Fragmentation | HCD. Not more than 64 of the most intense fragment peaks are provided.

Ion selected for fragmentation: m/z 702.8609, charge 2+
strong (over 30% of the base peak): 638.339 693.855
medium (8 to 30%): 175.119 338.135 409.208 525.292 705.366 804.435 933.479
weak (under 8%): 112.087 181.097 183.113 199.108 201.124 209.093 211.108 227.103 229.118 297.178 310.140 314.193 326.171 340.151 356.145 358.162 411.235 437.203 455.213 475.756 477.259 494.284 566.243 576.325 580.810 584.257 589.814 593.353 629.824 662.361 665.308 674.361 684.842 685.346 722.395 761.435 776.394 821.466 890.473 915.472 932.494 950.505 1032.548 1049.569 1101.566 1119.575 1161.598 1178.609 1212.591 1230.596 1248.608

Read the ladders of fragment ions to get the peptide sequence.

Neutral precursor mass: 1403.707 Da, from m/z 702.8609 at charge 2+.

Take water plus a proton (19.018) as the start and read the y series from the C-terminus:
y1 175.119: +156.101 = R
y3 494.284: +319.165 = possibly R + Y (order not shown)
y4 593.353: +99.069 = V
y5 722.395: +129.042 = E
y6 821.466: +99.071 = V
y7 950.505: +129.039 = E
y8 1049.569: +99.064 = V
y9 1178.609: +129.040 = E
What remains between the final y ion and the whole peptide (MH+)? 226.11 = possibly E + P (order not shown)

The b series goes from the N-terminus, and its starting value is a proton (1.007):
b2 227.103: +226.096 = possibly E + P (order not shown)
b3 356.145: +129.042 = E
b4 455.213: +99.068 = V
b5 584.257: +129.044 = E
b 1230.596: +646.339 = a gap, not read here
What remains between the final b ion and the whole peptide (MH+, less water)? 156.11 = R

From these steps alone: (226.096 Da)EVEVEV(319.165 Da)R.

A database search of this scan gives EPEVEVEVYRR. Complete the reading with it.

226.096: EP, 226.095 by calculation
319.165: YR, 319.164 by calculation
Calculated mass 1403.704 Da; observed 1403.707 Da.

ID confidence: very strong, 99%
Marked peaks:
693.86 → precursor-H2O++
638.34 → y10++
175.12 → y1
525.29 → y8++
338.14 → b3-H2O
933.48 → y7-NH3
804.44 → y6-NH3
705.37 → y5-NH3
411.24 → y6++
437.20 → b4-H2O
566.24 → b5-H2O
1230.60 → b10
589.81 → y9++
950.51 → y7
821.47 → y6
593.35 → y4
209.09 → b2-H2O
229.12 → internal-EV
576.33 → y4-NH3
199.11 → a2
722.40 → y5
227.10 → b2
201.12 → internal-EV-CO
1049.57 → y8
477.26 → y3-NH3
1032.55 → y8-NH3
580.81 → y9-H2O++
629.82 → y10-NH3++
665.31 → b6-H2O
494.28 → y3
455.21 → b4
356.15 → b3
475.76 → y7++
584.26 → b5
1212.59 → b10-H2O
1178.61 → y9
326.17 → internal-PEV
358.16 → internal-EVE
1161.60 → y9-NH3
112.09 → imm. R-NH3
932.49 → y7-H2O
314.19 → y2-NH3
340.15 → internal-EVE-H2O
211.11 → internal-EV-H2O